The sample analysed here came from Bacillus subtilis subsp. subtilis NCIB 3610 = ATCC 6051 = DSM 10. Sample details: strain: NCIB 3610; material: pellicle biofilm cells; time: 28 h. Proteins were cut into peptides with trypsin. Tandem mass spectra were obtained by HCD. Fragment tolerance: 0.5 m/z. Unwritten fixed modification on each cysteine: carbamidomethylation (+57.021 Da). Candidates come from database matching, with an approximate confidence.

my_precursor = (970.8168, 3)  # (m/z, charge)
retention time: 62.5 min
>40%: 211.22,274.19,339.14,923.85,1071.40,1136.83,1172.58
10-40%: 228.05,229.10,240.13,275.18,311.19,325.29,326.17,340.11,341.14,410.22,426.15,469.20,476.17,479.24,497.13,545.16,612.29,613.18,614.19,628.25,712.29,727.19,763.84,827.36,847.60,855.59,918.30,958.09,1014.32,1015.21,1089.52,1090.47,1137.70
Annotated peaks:
- y2 +VR, 274.19
- y4 +SD, 476.17
- y5 +H, 613.18
- y6 +V, 712.29
- y7 +D, 827.36
- y9 +FD, 1089.52
- y9 2+, 545.16
- y13 2+, 763.84
- y15 2+ +IA, 855.59
- y18 2+ +NGF, 1014.32
- y19 2+ +L, 1071.40
- y20 2+ +M, 1136.83
- y25 3+, 923.85
- b3 +AAP, 240.13
- y9 isotope, 1090.47
Putative peptide: AAPLQSAMLNGFIAHALDFDDVHSDVR 90%
PTMs: none; Elemental formula: C128H196N36O40S; Calculated monoisotopic mass: 2909.4130 Da; Mass error: +5.3 ppm; Explained intensity: 48%; Backbone bonds with an ion: 13 of 26; From protein: Uncharacterized protein YxeQ (yxeQ, P54956); Organism: Bacillus subtilis; Neutral mass: 2909.429 Da; Order not shown by the fragments: L4-A7, N10-F12, I13-A14, H15-D18, F19-D20, S24-D25, V26-R27